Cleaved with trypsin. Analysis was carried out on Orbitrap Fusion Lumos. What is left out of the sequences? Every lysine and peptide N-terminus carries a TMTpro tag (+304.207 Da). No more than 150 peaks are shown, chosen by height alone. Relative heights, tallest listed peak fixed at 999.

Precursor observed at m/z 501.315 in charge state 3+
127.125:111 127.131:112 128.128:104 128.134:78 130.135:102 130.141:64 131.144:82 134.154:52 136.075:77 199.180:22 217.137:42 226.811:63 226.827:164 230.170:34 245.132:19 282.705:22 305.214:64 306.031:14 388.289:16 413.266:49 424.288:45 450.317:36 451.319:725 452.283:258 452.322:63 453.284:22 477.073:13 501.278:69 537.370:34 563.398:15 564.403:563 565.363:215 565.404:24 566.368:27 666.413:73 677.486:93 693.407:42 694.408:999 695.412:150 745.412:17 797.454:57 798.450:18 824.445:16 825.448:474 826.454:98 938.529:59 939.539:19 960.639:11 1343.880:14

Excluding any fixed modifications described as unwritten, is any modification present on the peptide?
None.

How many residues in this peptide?
7 residues long.

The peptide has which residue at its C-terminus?
That is lysine (K).

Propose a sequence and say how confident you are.
FLEMLLK
Probability correct: 98%

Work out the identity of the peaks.
mz,ion
127.125,reporter
127.131,reporter
128.128,reporter
128.134,reporter
130.135,reporter
130.141,reporter
131.144,reporter
134.154,reporter
217.137,int(ML-CO)
245.132,int(ML)
282.705,y2^2+
305.214,whole tag
424.288,a1
451.319,y1
452.283,b1
452.322,y1 M+1
453.284,b1 M+1
537.370,a2
564.403,y2
565.363,b2
565.404,y2 M+1
566.368,b2 M+1
666.413,a3
677.486,y3
694.408,b3
695.412,b3 M+1
797.454,a4
798.450,a4 M+1
825.448,b4
826.454,b4 M+1
938.529,b5
939.539,b5 M+1

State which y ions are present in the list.
y1, y2 and y3.